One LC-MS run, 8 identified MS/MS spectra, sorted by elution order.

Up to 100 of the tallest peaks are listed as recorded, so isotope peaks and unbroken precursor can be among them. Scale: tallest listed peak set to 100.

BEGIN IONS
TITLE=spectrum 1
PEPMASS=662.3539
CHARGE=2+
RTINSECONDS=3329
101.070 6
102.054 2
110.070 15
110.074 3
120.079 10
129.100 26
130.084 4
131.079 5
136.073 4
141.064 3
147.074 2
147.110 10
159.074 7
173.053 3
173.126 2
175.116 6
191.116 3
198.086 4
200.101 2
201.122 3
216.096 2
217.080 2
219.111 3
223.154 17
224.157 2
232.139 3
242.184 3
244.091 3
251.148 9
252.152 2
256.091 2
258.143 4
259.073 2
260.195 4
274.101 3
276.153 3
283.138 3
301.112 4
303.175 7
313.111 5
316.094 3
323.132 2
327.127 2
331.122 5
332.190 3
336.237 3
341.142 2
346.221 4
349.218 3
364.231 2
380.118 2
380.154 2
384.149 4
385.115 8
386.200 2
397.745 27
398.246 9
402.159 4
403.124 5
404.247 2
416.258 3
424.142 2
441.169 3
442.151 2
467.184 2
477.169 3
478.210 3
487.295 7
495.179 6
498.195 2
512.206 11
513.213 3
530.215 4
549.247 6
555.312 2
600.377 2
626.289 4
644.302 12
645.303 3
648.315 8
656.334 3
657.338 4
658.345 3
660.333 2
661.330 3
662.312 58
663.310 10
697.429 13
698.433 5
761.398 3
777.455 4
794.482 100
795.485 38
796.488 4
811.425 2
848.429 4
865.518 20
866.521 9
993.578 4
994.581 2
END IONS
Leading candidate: GTGDQAPPIAIAGR
Confidence in the match: secure
Modifications: none
Intensity explained: 51%
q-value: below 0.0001
Source protein: Serine peptidase inhibitor, Kunitz type 1 b (LOC115573527, A0A671TUN6)
Residues whose order the peaks leave open: G1-T2
Peak assignments: 175.116 -> y1 +R | 232.139 -> y2 +G | 303.175 -> y3 +A | 416.258 -> y4 +I | 487.295 -> y5 +A | 600.377 -> y6 +I | 697.429 -> y7 +P | 349.218 -> y7^2 | 794.482 -> y8 +P | 397.745 -> y8^2 | 865.518 -> y9 +A | 993.578 -> y10 +Q | 159.074 -> b2 +GT | 216.096 -> b3 +G | 331.122 -> b4 +D | 530.215 -> b6 +QA | 398.246 -> y4-H2O | 777.455 -> y8-NH3 | 141.064 -> b2-H2O | 198.086 -> b3-H2O | 313.111 -> b4-H2O | 441.169 -> b5-H2O | 442.151 -> b5-NH3 | 512.206 -> b6-H2O | 131.079 -> a2 | 173.053 -> int(GD) | 200.101 -> int(QA) | 244.091 -> int(DQ) | 256.091 -> int(TGD-H2O) | 274.101 -> int(TGD) | 301.112 -> int(GDQ) | 402.159 -> int(TGDQ) | 101.070 -> immonium Q | 513.213 -> b6-H2O isotope | 698.433 -> y7 isotope | 795.485 -> y8 isotope | 796.488 -> y8 2nd isotope | 866.521 -> y9 isotope | 994.581 -> y10 isotope

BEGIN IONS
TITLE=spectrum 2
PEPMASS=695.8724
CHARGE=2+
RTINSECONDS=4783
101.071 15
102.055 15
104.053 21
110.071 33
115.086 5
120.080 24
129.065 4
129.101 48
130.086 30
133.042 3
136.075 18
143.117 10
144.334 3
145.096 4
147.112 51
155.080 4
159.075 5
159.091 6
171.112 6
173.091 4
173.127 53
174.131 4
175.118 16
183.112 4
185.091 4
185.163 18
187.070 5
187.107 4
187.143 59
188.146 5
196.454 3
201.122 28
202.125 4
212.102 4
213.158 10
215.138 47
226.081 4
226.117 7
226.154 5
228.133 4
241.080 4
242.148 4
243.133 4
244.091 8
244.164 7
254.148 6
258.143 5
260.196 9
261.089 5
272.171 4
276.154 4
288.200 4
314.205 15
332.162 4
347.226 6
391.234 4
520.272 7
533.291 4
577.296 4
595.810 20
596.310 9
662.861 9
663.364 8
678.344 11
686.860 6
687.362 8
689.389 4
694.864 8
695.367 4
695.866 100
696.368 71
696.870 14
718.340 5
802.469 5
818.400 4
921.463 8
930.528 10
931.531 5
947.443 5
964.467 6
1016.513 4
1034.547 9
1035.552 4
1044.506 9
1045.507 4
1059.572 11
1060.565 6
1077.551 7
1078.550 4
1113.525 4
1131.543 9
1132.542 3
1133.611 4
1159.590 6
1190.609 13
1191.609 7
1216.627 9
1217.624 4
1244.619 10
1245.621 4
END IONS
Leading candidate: SLMEQLRGESLK
Confidence in the match: secure
Modifications: none
Intensity explained: 55%
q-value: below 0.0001
Source protein: Glutamine--tRNA ligase (QARS1, A0A671WX03)
Residues whose order the peaks leave open: S1-L2, G8-E9
Peak assignments: 147.112 -> y1 +K | 260.196 -> y2 +L | 347.226 -> y3 +S | 533.291 -> y5 +GE | 689.389 -> y6 +R | 802.469 -> y7 +L | 930.528 -> y8 +Q | 1059.572 -> y9 +E | 1190.609 -> y10 +M | 595.810 -> y10^2 | 201.122 -> b2 +SL | 332.162 -> b3 +M | 1044.506 -> b9 | 1131.543 -> b10 +S | 1244.619 -> b11 +L | 129.101 -> y1-H2O | 130.086 -> y1-NH3 | 183.112 -> b2-H2O | 1113.525 -> b10-H2O | 173.127 -> a2 | 1016.513 -> a9 | 1216.627 -> a11 | 686.860 -> precursor-H2O^2 | 695.866 -> precursor^2 | 101.071 -> immonium Q | 102.055 -> immonium E | 104.053 -> immonium M | 174.131 -> a2 isotope | 202.125 -> b2 isotope | 596.310 -> y10^2 isotope | 687.362 -> precursor-H2O^2 isotope | 696.368 -> precursor^2 isotope | 696.870 -> precursor^2 2nd isotope | 931.531 -> y8 isotope | 1045.507 -> b9 isotope | 1132.542 -> b10 isotope | 1191.609 -> y10 isotope | 1217.624 -> a11 isotope | 1245.621 -> b11 isotope

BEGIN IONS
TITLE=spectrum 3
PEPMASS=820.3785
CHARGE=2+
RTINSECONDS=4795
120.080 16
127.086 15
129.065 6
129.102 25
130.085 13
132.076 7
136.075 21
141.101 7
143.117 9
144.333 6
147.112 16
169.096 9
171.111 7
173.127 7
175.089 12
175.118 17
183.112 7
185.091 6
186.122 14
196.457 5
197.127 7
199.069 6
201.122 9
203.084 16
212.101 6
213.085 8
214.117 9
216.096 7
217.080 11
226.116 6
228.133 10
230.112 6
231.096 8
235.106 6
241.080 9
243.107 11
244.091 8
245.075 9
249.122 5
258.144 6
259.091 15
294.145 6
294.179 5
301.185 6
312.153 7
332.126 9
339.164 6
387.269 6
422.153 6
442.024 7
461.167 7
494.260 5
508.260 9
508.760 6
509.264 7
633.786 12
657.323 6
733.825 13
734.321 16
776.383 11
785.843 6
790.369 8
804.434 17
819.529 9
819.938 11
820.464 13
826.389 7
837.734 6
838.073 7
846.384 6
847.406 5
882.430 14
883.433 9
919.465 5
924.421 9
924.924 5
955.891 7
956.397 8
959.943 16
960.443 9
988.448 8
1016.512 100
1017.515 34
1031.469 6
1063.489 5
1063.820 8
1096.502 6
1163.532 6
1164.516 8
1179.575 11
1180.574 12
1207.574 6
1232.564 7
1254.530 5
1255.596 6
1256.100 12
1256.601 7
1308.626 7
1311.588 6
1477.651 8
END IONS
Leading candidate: AMEEYPDSC(cam)AVLVR
Confidence in the match: secure
Modifications: carbamidomethylation on C9
Intensity explained: 28%
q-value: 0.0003
Source protein: Methylthioribulose-1-phosphate dehydratase (APIP, A0A671Y837)
Residues whose order the peaks leave open: A1-M2, S8-V11, L12-V13
Peak assignments: 175.118 -> y1 +R | 387.269 -> y3 +LV | 804.434 -> y7 | 919.465 -> y8 +D | 1016.512 -> y9 +P | 1179.575 -> y10 +Y | 1308.626 -> y11 +E | 203.084 -> b2 +AM | 332.126 -> b3 +E | 461.167 -> b4 +E | 175.089 -> a2 | 422.153 -> int(EEY) | 136.075 -> immonium Y | 1017.515 -> y9 isotope | 1180.574 -> y10 isotope

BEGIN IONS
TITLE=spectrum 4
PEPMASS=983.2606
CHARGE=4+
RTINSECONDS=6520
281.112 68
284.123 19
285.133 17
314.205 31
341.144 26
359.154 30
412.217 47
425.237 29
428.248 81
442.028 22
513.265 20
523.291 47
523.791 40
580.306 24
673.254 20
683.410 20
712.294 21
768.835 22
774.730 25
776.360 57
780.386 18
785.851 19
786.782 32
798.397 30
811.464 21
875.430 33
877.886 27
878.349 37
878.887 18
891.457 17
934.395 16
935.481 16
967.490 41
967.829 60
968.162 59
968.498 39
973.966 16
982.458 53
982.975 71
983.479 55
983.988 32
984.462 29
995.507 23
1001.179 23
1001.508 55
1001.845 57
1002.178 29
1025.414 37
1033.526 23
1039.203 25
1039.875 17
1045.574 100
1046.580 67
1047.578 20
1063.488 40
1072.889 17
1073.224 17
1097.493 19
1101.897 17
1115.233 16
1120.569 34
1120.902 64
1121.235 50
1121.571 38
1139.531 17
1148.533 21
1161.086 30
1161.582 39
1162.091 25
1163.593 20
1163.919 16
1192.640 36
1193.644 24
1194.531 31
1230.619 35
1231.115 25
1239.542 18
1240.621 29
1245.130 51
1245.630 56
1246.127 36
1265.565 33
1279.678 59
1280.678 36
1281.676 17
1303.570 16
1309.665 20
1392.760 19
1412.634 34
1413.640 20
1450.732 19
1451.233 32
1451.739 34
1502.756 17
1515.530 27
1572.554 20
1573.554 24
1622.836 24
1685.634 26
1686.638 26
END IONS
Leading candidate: VLTEQGSTITPADKPAPQDISSATELSFPHQAALPSPK
Confidence in the match: probable
Modifications: none
Intensity explained: 54%
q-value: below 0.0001
Source protein: Zgc:85932 (zgc:85932, A0A671WES0)
Residues whose order the peaks leave open: V1-T3, E4-Q5, G6-I9, P11-K14, P15-A16, P17-A23, T24-E25, P29-H30, A32-L34, P35-K38
Peak assignments: 428.248 -> y4 | 683.410 -> y7 +AAL | 811.464 -> y8 +Q | 1045.574 -> y10 +PH | 523.291 -> y10^2 | 1192.640 -> y11 +F | 1279.678 -> y12 +S | 1392.760 -> y13 +L | 1622.836 -> y15 +TE | 1161.086 -> y22^2 | 1245.130 -> y24^2 +PA | 1450.732 -> y28^2 | 967.490 -> y28^3 | 1001.179 -> y29^3 +T | 1120.569 -> y33^3 | 314.205 -> b3 +VLT | 425.237 -> b4-H2O | 798.397 -> b8-H2O | 284.123 -> int(PAD) | 341.144 -> int(PQD) | 359.154 -> int(TEQ) | 412.217 -> int(PADK) | 580.306 -> int(PADKPA) | 523.791 -> y10^2 isotope | 967.829 -> y28^3 isotope | 968.162 -> y28^3 2nd isotope | 968.498 -> y28^3 3rd isotope | 1001.508 -> y29^3 isotope | 1001.845 -> y29^3 2nd isotope | 1002.178 -> y29^3 3rd isotope | 1046.580 -> y10 isotope | 1047.578 -> y10 2nd isotope | 1120.902 -> y33^3 isotope | 1121.235 -> y33^3 2nd isotope | 1121.571 -> y33^3 3rd isotope | 1161.582 -> y22^2 isotope | 1162.091 -> y22^2 2nd isotope | 1193.644 -> y11 isotope | 1245.630 -> y24^2 isotope | 1246.127 -> y24^2 2nd isotope | 1280.678 -> y12 isotope | 1281.676 -> y12 2nd isotope | 1451.233 -> y28^2 isotope | 1451.739 -> y28^2 2nd isotope

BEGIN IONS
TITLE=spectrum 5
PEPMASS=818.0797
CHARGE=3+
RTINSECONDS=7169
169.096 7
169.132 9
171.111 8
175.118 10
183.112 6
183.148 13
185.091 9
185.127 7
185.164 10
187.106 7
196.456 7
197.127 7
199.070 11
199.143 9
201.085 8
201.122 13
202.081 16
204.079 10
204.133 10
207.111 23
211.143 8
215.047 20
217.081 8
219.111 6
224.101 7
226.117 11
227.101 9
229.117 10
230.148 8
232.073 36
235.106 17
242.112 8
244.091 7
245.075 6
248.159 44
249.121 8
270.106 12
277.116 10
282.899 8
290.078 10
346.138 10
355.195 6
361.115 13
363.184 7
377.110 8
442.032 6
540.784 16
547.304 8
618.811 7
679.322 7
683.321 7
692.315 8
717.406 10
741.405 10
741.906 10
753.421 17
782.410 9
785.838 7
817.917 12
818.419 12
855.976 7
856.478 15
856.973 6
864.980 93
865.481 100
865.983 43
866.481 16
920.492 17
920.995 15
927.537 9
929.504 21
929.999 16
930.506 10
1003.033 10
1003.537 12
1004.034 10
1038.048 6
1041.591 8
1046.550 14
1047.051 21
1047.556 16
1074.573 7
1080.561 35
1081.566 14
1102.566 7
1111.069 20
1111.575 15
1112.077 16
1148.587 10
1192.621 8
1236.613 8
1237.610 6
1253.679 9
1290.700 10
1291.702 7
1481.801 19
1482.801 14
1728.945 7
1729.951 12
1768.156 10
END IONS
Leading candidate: AC(cam)ESFEPGSIQYRPIGIALDTK
Confidence in the match: secure
Modifications: carbamidomethylation on C2
Intensity explained: 50%
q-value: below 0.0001
Source protein: Pyruvate kinase (PKM, A0A671VPU6)
Residues whose order the peaks leave open: A1-C2, P7-R13, P14-I15, G16-I17, A18-L19, T21-K22
Peak assignments: 248.159 -> y2 +TK | 363.184 -> y3 +D | 547.304 -> y5 +AL | 717.406 -> y7 +GI | 927.537 -> y9 +PI | 1728.945 -> y16 | 864.980 -> y16^2 | 929.504 -> y17^2 +E | 1003.033 -> y18^2 +F | 1046.550 -> y19^2 +S | 1111.069 -> y20^2 +E | 232.073 -> b2 +AC(cam) | 361.115 -> b3 +E | 230.148 -> y2-H2O | 855.976 -> y16-H2O^2 | 920.492 -> y17-H2O^2 | 1102.566 -> y20-NH3^2 | 204.079 -> a2 | 224.101 -> int(PGS-H2O) | 242.112 -> int(PGS) | 355.195 -> int(PGSI) | 377.110 -> int(C(cam)ES) | 865.481 -> y16^2 isotope | 865.983 -> y16^2 2nd isotope | 866.481 -> y16^2 3rd isotope | 920.995 -> y17-H2O^2 isotope | 929.999 -> y17^2 isotope | 930.506 -> y17^2 2nd isotope | 1003.537 -> y18^2 isotope | 1004.034 -> y18^2 2nd isotope | 1047.051 -> y19^2 isotope | 1047.556 -> y19^2 2nd isotope | 1111.575 -> y20^2 isotope | 1112.077 -> y20^2 2nd isotope | 1729.951 -> y16 isotope

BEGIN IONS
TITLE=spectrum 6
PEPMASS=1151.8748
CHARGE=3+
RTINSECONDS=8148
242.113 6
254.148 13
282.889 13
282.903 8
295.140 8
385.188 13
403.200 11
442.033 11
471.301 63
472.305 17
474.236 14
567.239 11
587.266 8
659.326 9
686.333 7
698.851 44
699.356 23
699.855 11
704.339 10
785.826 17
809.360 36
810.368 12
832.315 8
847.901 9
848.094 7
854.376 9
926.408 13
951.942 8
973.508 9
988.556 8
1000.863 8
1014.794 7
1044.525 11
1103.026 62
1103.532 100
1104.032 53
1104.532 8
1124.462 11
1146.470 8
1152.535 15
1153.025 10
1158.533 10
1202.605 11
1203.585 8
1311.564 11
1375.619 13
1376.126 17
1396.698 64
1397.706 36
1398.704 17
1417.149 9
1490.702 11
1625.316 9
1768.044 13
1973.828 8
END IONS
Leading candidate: ASLMAMVTEDAEPPAADDELPPGTEELSDPAKR
Confidence in the match: probable
Modifications: none
Intensity explained: 68%
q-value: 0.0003
Source protein: Pre-mRNA-processing factor 39 (PRPF39, A0A671YNW2)
Residues whose order the peaks leave open: A1-M4, M6-V7, T8-E12, P13-L20, G23-T24, E25-D29, P30-R33
Peak assignments: 471.301 -> y4 | 1044.525 -> y9 | 1202.605 -> y11 +GT | 1396.698 -> y13 +PP | 698.851 -> y13^2 | 1103.026 -> y21^2 | 1375.619 -> y26^2 | 1490.702 -> y28^2 +MV | 403.200 -> b4 | 474.236 -> b5 +A | 704.339 -> b7 +MV | 1158.533 -> y22-H2O^2 | 254.148 -> b3-H2O | 385.188 -> b4-H2O | 587.266 -> b6-H2O | 686.333 -> b7-H2O | 567.239 -> int(PPAADD) | 472.305 -> y4 isotope | 699.356 -> y13^2 isotope | 699.855 -> y13^2 2nd isotope | 1103.532 -> y21^2 isotope | 1104.032 -> y21^2 2nd isotope | 1104.532 -> y21^2 3rd isotope | 1376.126 -> y26^2 isotope | 1397.706 -> y13 isotope | 1398.704 -> y13 2nd isotope

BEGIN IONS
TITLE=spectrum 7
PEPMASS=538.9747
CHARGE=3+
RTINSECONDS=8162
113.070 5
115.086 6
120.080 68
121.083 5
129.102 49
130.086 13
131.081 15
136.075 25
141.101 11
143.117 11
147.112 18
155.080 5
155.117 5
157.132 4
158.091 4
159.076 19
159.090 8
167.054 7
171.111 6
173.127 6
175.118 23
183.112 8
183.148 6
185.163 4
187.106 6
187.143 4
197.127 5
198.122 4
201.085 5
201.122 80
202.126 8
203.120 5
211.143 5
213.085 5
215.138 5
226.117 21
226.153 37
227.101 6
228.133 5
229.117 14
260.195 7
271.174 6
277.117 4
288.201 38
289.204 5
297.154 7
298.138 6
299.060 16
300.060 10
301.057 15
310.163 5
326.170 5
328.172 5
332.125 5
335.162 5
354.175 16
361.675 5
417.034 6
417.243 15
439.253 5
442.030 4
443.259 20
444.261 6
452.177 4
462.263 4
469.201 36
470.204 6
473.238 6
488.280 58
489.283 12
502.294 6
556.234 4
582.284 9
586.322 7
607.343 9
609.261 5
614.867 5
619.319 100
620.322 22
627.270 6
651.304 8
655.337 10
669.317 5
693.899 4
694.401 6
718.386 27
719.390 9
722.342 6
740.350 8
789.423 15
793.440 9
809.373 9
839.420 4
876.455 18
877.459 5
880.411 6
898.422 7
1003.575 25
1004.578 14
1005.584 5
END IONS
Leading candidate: DLSAPKPLSVFEALK
Confidence in the match: secure
Modifications: none
Intensity explained: 28%
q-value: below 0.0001
Source protein: Desmoplakin b (LOC115591463, A0A671W225)
Residues whose order the peaks leave open: D1-L2, S3-A4, P5-K6, P7-L8, S9-V10, F11-A13
Peak assignments: 147.112 -> y1 +K | 260.195 -> y2 +L | 607.343 -> y5 +FEA | 793.440 -> y7 +SV | 1003.575 -> y9 +PL | 502.294 -> y9^2 | 614.867 -> y11^2 +PK | 693.899 -> y13^2 +SA | 229.117 -> b2 +DL | 129.102 -> y1-H2O | 130.086 -> y1-NH3 | 298.138 -> b3-H2O | 201.122 -> a2 | 120.080 -> immonium F | 121.083 -> immonium F isotope | 202.126 -> a2 isotope | 694.401 -> y13^2 isotope | 1004.578 -> y9 isotope | 1005.584 -> y9 2nd isotope

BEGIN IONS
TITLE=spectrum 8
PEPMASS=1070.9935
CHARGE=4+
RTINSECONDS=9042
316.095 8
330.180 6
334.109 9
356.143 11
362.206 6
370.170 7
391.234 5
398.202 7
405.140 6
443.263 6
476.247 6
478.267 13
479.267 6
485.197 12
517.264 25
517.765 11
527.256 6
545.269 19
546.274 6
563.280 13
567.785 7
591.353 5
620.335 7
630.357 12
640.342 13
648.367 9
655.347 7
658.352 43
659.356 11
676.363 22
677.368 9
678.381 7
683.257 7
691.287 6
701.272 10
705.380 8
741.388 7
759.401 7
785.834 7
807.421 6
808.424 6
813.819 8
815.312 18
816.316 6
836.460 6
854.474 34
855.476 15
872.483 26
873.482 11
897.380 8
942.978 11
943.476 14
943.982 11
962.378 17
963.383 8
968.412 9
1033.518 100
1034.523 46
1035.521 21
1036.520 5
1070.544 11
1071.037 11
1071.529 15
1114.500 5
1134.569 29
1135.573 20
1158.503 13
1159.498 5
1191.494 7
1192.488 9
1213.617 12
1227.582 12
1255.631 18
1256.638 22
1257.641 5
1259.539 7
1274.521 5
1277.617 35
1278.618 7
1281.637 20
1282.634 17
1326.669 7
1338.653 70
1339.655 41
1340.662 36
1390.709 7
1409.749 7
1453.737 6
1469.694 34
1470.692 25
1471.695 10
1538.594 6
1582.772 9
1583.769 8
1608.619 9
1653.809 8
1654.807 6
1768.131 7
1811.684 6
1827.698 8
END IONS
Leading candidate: FLTGGSIPVPGQSDSENFTQTMDSMAIMGFTPEESLSMLK
Confidence in the match: probable
Modifications: none
Intensity explained: 63%
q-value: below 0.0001
Source protein: Myosin-10-like (myh14, A0A671X9Y8)
Residues whose order the peaks leave open: F1-T3, P8-V9, P10-M25, P32-E33, M38-K40
Peak assignments: 391.234 -> y3 +MLK | 478.267 -> y4 +S | 591.353 -> y5 +L | 678.381 -> y6 +S | 807.421 -> y7 +E | 1033.518 -> y9 +PE | 517.264 -> y9^2 | 1134.569 -> y10 +T | 567.785 -> y10^2 | 1281.637 -> y11 +F | 1338.653 -> y12 +G | 1469.694 -> y13 +M | 1582.772 -> y14 +I | 1653.809 -> y15 +A | 362.206 -> b3 +FLT | 476.247 -> b5 +GG | 563.280 -> b6 +S | 676.363 -> b7 +I | 872.483 -> b9 +PV | 545.269 -> b6-H2O | 658.352 -> b7-H2O | 854.474 -> b9-H2O | 648.367 -> a7 | 356.143 -> int(PEE) | 370.170 -> int(PGQS) | 405.140 -> int(DSMA) | 485.197 -> int(PGQSD) | 479.267 -> y4 isotope | 517.765 -> y9^2 isotope | 546.274 -> b6-H2O isotope | 659.356 -> b7-H2O isotope | 677.368 -> b7 isotope | 808.424 -> y7 isotope | 855.476 -> b9-H2O isotope | 873.482 -> b9 isotope | 1034.523 -> y9 isotope | 1035.521 -> y9 2nd isotope | 1036.520 -> y9 3rd isotope | 1135.573 -> y10 isotope | 1282.634 -> y11 isotope | 1339.655 -> y12 isotope | 1340.662 -> y12 2nd isotope | 1470.692 -> y13 isotope | 1471.695 -> y13 2nd isotope | 1583.769 -> y14 isotope | 1654.807 -> y15 isotope

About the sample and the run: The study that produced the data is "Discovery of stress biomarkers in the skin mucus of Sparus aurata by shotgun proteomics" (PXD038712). The sample was obtained from Sparus aurata. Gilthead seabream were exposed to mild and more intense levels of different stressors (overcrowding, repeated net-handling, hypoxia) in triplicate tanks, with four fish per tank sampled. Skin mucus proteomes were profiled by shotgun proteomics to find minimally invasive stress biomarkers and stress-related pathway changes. Sample conditions: material: skin mucus; treatment: hypoxia. Proteolysis was carried out with trypsin. Data acquired on Q Exactive.